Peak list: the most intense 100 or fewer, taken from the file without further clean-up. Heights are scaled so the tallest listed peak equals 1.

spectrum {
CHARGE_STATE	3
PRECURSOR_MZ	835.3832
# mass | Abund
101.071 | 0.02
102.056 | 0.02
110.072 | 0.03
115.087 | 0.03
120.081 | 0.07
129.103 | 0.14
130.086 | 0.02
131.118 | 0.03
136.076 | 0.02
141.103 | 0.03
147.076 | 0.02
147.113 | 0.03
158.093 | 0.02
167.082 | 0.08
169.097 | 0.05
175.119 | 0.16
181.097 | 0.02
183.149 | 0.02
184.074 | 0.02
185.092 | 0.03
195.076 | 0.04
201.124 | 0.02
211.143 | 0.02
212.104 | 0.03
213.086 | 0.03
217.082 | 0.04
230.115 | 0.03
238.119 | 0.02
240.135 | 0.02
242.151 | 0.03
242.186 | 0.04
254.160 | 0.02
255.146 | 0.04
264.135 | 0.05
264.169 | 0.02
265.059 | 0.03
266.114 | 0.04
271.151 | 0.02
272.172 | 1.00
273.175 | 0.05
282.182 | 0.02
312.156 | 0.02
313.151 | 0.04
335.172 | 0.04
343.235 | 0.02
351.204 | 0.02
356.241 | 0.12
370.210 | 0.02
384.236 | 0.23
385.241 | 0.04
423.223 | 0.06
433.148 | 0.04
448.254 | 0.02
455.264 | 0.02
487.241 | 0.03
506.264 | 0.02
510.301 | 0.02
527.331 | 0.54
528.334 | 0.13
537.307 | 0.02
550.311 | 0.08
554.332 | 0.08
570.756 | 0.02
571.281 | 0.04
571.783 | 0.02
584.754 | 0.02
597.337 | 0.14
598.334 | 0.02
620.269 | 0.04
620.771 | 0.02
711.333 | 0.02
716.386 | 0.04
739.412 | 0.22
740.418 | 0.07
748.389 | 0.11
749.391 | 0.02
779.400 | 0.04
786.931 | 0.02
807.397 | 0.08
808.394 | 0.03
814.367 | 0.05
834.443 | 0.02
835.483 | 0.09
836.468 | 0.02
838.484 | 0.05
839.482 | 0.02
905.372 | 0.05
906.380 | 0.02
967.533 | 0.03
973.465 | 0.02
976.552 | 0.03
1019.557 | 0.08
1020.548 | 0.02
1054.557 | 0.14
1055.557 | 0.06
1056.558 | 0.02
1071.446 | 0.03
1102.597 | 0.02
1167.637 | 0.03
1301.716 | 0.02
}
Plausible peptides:
1. RGGIPS[+79.9663]PC[+57.0215]PS[+79.9663]PAISEVPDPLAAR: secure, 99%
Modifications: phosphorylation on S6, carbamidomethylation on C8 and phosphorylation on S10 | Elemental formula: C101H168N30O38P2S | Monoisotopic mass: 2503.1332 Da | Share of listed intensity explained: 42% | Bond coverage: 10 of 22 | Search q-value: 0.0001 | Protein: Inositol hexakisphosphate and diphosphoinositol-pentakisphosphate kinase (NCU07010, V5IPD8) | Location: 822-844 | Precursor neutral mass: 2503.128 Da
Peak annotations: immonium E 102.056, y(1)-NH3 158.093, y(1) 175.119, y(5) 2+ 264.169, b(3) 271.151, int. PAI 282.182, int. VPD 312.156, a(4) 356.241, y(7) 2+ 370.210, b(4) 384.236, b(4) iso1 385.241, int. PDPL 423.223, int. PS[+79.9663]PA 433.148, y(5)-NH3 510.301, y(5) 527.331, y(5) iso1 528.334, b(6)-H3PO4 550.311, b(11)-H3PO4 2+ 584.754, b(12)-H3PO4 2+ 620.269, b(12)-H3PO4 2+ iso1 620.771, y(7) 739.412, y(7) iso1 740.418, b(8)-H3PO4 807.397, b(8)-H3PO4 iso1 808.394, y(8) 838.484, y(8) iso1 839.482, b(8) 905.372, b(8) iso1 906.380, y(9) 967.533, y(10) 1054.557, y(10) iso1 1055.557, y(10) iso2 1056.558, b(10)-H3PO4 1071.446, y(11) 1167.637

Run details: Sample: Neurospora crassa. enzyme=trypsin. Instrument for these spectra: Q Exactive.